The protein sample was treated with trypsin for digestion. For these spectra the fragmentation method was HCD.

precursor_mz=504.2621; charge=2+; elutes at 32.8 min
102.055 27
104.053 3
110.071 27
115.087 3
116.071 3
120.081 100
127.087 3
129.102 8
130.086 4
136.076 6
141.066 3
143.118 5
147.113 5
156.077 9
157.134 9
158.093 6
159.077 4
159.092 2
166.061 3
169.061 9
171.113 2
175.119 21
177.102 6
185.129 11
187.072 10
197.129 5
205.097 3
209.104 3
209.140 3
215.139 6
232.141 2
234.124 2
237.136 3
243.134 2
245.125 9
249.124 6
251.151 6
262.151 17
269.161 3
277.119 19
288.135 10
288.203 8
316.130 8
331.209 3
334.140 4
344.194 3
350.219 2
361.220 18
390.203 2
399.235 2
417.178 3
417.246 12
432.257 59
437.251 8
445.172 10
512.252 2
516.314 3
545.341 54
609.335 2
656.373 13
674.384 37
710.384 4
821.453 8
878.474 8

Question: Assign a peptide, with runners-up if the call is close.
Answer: EGFELAVSR
P(correct): 99%

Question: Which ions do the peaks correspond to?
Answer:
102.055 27 a1
104.053 3 none
110.071 27 none
115.087 3 none
116.071 3 none
120.081 100 F immonium
127.087 3 none
129.102 8 none
130.086 4 none
136.076 6 none
141.066 3 none
143.118 5 internal-AV-CO
147.113 5 none
156.077 9 none
157.134 9 internal-LA-CO
158.093 6 y1-NH3
159.077 4 a2
159.092 2 none
166.061 3 none
169.061 9 b2-H2O
171.113 2 internal-AV
175.119 21 y1
177.102 6 internal-GF-CO
185.129 11 internal-LA
187.072 10 b2
197.129 5 none
205.097 3 internal-GF
209.104 3 none
209.140 3 none
215.139 6 internal-EL-CO
232.141 2 none
234.124 2 none
237.136 3 none
243.134 2 internal-EL
245.125 9 y2-NH3
249.124 6 internal-FE-CO
251.151 6 none
262.151 17 y2
269.161 3 none
277.119 19 internal-FE
288.135 10 none
288.203 8 none
316.130 8 b3-H2O
331.209 3 none
334.140 4 b3
344.194 3 y3-NH3
350.219 2 none
361.220 18 y3
390.203 2 internal-FEL
399.235 2 none
417.178 3 none
417.246 12 none
432.257 59 y4
437.251 8 none
445.172 10 b4-H2O
512.252 2 none
516.314 3 none
545.341 54 y5
609.335 2 none
656.373 13 y6-H2O
674.384 37 y6
710.384 4 none
821.453 8 y7
878.474 8 y8

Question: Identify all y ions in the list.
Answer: y1, y2, y3, y4, y5, y6, y7 and y8.